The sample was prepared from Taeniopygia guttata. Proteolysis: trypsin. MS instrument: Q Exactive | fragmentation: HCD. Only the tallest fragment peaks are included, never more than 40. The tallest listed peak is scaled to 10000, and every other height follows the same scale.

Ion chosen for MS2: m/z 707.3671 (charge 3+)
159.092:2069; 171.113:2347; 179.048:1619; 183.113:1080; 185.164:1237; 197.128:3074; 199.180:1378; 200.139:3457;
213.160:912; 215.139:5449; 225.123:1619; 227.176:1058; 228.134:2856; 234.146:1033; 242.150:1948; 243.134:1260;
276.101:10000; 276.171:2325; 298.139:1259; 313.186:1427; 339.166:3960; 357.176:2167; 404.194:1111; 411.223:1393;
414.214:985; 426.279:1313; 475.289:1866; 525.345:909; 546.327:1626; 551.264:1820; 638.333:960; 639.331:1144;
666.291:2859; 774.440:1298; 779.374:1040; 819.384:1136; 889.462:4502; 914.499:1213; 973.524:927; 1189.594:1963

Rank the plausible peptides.
1. EINLWFKPAELIDFKPC(+57.02), near certain

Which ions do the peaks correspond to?
159.092 [imm W]; 179.048 [y_1]; 199.180 [int. LI-CO]; 200.139 [int. IN-CO]; 215.139 [a_2]; 225.123 [b_2-H2O]; 227.176 [int. LI]; 228.134 [int. IN]; 243.134 [b_2]; 276.101 [y_2]; 276.171 [int. FK]; 298.139 [int. PAE]; 339.166 [b_3-H2O]; 357.176 [b_3]; 404.194 [y_3]; 411.223 [int. PAEL]; 414.214 [int. NLW]; 551.264 [y_4]; 638.333 [b_5-H2O]; 639.331 [int. PAELID]; 666.291 [y_5]; 779.374 [y_6]; 1189.594 [y_10]

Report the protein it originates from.
Nucleoside diphosphate kinase (NME2, A0A674GK92), residues 302 to 318 (not unique: other genes encoding it, 2).

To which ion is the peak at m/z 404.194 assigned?
What appears at m/z 404.194 is y_3, namely the last 3 residues (KPC), charge 1+.